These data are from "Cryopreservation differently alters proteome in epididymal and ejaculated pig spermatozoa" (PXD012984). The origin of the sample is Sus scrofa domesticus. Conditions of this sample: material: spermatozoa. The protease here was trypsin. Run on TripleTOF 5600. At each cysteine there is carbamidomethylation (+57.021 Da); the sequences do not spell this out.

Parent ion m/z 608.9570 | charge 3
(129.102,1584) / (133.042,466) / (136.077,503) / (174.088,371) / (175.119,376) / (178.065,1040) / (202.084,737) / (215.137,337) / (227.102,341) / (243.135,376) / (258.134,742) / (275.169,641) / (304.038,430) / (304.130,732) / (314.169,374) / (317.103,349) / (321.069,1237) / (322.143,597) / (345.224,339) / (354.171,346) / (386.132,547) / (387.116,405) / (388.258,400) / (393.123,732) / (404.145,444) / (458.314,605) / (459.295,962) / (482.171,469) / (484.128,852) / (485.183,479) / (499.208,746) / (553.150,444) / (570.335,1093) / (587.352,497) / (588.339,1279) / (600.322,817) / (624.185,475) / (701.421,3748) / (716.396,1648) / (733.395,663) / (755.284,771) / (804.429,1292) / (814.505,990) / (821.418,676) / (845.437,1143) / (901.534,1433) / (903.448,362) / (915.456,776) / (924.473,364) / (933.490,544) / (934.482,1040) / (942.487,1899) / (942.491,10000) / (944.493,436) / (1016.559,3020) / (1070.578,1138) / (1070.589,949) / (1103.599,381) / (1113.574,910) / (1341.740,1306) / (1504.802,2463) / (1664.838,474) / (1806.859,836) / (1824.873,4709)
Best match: CCYSALKPEEELGLR
Estimated probability: 0.99
Monoisotopic mass: 1823.8546 Da
Precursor mass error: -3.0 ppm
Explained intensity: 35%
Neutral mass: 1823.849 Da
Identified fragments: prec (1824.873), y13 (1504.802), y8 (942.487), y6 (716.396), y12 (1341.740), b2 (321.069), y7 (845.437), y9 (1070.589), b3 (484.128), b6 (755.284), internal YSA-H2O (304.130), y4 (458.314), internal YSA (322.143), imm(Y) (136.077), y5 (587.352), b5-H2O (624.185), y14 (1664.838), internal CYSA (482.171), a1 (133.042), b4-H2O (553.150), y1 (175.119), y8-H2O (924.473), y3 (345.224)